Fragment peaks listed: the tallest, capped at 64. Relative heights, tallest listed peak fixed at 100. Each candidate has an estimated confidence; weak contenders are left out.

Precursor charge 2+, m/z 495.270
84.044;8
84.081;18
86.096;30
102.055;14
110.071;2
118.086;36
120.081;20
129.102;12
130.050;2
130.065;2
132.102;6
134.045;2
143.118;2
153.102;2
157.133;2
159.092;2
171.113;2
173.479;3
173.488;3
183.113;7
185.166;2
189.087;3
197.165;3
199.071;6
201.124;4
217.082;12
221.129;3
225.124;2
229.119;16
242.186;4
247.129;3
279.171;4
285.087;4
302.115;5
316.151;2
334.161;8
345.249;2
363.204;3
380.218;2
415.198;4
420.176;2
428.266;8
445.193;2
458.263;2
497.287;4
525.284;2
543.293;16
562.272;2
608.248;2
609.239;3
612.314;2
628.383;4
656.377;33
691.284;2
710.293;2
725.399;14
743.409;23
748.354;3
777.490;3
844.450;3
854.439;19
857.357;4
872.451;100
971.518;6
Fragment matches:
  118.086 y1
  247.129 y2
  334.161 y3
  562.272 y5
  748.354 y6
  242.186 b2
  428.266 b3
  543.293 b4
  656.377 b5
  743.409 b6
  872.451 b7
  229.119 y2-H2O
  316.151 y3-H2O
  525.284 b4-H2O
  725.399 b6-H2O
  363.204 b6-H2O^2
  854.439 b7-H2O
  628.383 a5
  183.113 int(IS-H2O)
  189.087 int(SE-CO)
  199.071 int(SE-H2O)
  201.124 int(IS)
  217.082 int(SE)
  302.115 int(WD)
  415.198 int(LWD)
  445.193 int(DISE)
  84.044 immonium E-H2O
  84.081 immonium K-NH3
  86.096 immonium L/I
  102.055 immonium E
  159.092 immonium W
Putative peptide: KLWDISEV
Confidence: high
Molecular formula: C46H72N10O14 | Cleavages seen: 6 of 7 | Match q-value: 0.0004 | From protein: Retinol dehydrogenase 14 (RDH14, Q9HBH5) | Residues: 323-330 | Neutral mass: 988.525 Da | Stretches of unproven order: K1-L2

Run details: Taxonomy: Homo sapiens. Conditions of this sample: run type: fraction series; strain: SK-N-MC expressing HLA-A*02:01; material: cells; health: Ewing sarcoma; treatment: untreated; extract: HLA class I peptides (bb7.2 immunoprecipitation); fraction: 6. Data were acquired on peptides that had not been treated with a protease. Instrument = Orbitrap Fusion.